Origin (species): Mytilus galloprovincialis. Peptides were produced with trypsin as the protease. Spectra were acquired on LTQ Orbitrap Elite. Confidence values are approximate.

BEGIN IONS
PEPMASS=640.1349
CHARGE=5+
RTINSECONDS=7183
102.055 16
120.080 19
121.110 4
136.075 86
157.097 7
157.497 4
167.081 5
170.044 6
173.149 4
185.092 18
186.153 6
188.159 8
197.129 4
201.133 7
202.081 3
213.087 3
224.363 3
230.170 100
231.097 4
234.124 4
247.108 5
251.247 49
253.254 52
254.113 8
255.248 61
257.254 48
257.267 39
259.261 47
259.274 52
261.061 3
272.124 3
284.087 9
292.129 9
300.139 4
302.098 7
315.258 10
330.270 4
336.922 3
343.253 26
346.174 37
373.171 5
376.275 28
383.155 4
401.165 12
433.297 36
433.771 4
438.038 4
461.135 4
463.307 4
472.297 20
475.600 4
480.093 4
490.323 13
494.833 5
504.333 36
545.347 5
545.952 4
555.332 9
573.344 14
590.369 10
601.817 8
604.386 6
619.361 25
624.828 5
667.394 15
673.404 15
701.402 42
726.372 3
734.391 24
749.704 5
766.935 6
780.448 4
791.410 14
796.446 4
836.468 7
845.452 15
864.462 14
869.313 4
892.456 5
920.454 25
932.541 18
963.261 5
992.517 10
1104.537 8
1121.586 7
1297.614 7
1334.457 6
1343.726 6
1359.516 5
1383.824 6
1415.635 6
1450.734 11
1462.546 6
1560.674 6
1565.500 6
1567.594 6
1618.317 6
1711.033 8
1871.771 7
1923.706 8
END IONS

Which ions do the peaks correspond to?
y1 +K(tmt) (376.28), y3 +NE (619.36), y5 +PE (845.45), y8^2 +SNR (601.82), y10 +TF (1450.73), b1 +(tmt)-L (343.25), b2 +E (472.30), b3 +T (573.34), b4 +Q (701.40), b5 +Y (864.46), b6 +Q (992.52), b3-18 (555.33), a1 (315.26), a3 (545.35), a4 (673.40), a5 (836.47), internal PSS-18 (254.11), internal PSS (272.12), internal PSSE (401.17), Imm-E (102.06), Imm-F (120.08), Imm-Y (136.08), tag ion (230.17)

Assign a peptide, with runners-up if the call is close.
  (tmt)-LETQYQQLPSSEITFSNRPENEK(tmt) (confident, 98%)

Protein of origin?
Vitellinogen open beta-sheet domain-containing protein (MGAL_10B011716, A0A8B6HL13), residues 1271 to 1293.

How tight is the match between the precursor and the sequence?
The m/z should be 640.1363 in theory, so the error is -2.3 ppm.

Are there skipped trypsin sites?
None.

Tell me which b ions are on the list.
b1, b2, b3, b4, b5 and b6.